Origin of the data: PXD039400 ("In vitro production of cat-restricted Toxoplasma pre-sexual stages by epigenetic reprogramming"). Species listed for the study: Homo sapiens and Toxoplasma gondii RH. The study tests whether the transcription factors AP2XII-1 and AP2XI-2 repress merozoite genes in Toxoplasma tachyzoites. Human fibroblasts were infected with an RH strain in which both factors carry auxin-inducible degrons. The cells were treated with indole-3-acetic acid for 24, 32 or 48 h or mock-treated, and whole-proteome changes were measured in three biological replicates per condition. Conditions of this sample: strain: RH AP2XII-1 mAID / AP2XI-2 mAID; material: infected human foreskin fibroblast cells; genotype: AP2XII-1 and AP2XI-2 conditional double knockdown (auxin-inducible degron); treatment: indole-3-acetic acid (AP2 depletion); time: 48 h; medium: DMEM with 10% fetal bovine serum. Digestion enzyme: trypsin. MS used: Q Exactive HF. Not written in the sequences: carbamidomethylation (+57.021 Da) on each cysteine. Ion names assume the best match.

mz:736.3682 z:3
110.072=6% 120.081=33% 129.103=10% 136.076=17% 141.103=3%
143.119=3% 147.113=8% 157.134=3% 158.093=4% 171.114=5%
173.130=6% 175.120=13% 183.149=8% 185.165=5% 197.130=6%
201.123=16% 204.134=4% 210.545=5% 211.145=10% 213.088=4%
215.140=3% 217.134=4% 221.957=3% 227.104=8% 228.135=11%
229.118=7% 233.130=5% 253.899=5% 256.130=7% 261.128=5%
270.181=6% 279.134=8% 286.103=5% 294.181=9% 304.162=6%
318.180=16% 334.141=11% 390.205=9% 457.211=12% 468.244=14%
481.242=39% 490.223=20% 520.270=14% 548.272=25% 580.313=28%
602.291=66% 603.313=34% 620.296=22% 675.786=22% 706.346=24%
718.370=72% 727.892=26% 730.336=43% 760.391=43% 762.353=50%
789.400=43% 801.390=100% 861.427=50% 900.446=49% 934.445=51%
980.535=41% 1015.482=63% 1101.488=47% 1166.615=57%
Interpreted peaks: 175.120 (y1) | 390.205 (y3) | 602.291 (y5) | 730.336 (y6) | 801.390 (y7) | 900.446 (y8) | 1015.482 (y9) | 261.128 (b2) | 762.353 (b7) | 861.427 (b8) | 158.093 (y1-NH3) | 197.130 (b2-CH4SO) | 233.130 (a2) | 270.181 (internal LVG) | 334.141 (internal FAD) | 120.081 (Imm-F)
Possible sequences:
1. M[+15.9949]LVGMVDVIFADVAQPDQSR (75%)
2. MLVGM[+15.9949]VDVIFADVAQPDQSR (25%)
Source protein: rRNA 2'-O-methyltransferase fibrillarin (BN1205_095540, B6K8L1)
Residues: 209-228